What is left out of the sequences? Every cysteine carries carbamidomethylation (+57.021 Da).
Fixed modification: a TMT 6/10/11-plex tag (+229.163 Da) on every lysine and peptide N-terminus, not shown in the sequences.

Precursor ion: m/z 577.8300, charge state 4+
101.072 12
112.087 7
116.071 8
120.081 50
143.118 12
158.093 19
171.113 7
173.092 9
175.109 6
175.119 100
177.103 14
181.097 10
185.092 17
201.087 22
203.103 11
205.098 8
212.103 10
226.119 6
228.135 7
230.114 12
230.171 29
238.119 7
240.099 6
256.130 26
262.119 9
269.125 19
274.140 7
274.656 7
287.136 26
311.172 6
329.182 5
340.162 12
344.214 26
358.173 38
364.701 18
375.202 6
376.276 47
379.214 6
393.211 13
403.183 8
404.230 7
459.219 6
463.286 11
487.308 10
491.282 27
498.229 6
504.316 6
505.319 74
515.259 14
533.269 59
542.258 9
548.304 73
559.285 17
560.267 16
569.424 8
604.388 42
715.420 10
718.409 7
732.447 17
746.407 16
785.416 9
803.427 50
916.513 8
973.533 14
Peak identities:
376.276: y1
505.319: y2
604.388: y3
732.447: y4
344.214: b1
491.282: b2
548.304: b3
746.407: b5
803.427: b6
916.513: b7
973.533: b8
487.308: y2-H2O
715.420: y4-NH3
785.416: b6-H2O
463.286: a2
718.409: a5
143.118: internal GI-CO
171.113: internal GI
177.103: internal FG-CO
205.098: internal FG
212.103: internal TQ-H2O
228.135: internal QV
230.114: internal TQ
238.119: internal GPT-H2O
256.130: internal GPT
262.119: internal GFG
329.182: internal TGIG
340.162: internal TQQ-H2O
358.173: internal TQQ
375.202: internal GIGF
101.072: immonium Q
120.081: immonium F
230.171: tag ion
Leading candidate: NFGPTGIGFGGLTQQVEK (prob. 0.90)
PTMs: only the fixed ones | Monoisotopic mass: 2307.2629 Da | Precursor mass error: +12.1 ppm | Explained intensity: 59% | Bonds covered: 11 of 17 | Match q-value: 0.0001 | Source protein: Cysteine and glycine-rich protein 3 (Csrp3, P50462) | Position in protein: 175-192

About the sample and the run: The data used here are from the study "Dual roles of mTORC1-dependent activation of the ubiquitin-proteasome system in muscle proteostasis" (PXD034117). The sample originates from Mus musculus. Sample conditions: material: skeletal muscle. Proteins were digested with trypsin. Data were collected on Q Exactive HF.